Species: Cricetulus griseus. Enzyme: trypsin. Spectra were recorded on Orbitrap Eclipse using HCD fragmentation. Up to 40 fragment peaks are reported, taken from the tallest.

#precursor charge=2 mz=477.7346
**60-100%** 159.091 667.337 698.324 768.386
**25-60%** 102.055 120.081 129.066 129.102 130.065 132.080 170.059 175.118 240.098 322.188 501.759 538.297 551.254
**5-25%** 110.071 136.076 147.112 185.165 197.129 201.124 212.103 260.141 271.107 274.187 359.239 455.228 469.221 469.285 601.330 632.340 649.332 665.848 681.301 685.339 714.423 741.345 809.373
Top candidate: WTETYVR 0.99
Calculated mass: 953.4607 Da | Bonds covered: 5 of 6 | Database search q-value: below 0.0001 | From protein: Eukaryotic translation initiation factor 3 subunit B (Eif3b, A0A3L7HQ14) | Taxon: Cricetulus griseus | Neutral mass: 953.455 Da
Matched peaks: 102.055 [immonium E] | 136.076 [immonium Y] | 159.091 [immonium W] | 175.118 [y_1] | 260.141 [a_2] | 274.187 [y_2] | 469.221 [p-17^2+] | 538.297 [y_4] | 649.332 [y_5-18] | 667.337 [y_5] | 768.386 [y_6]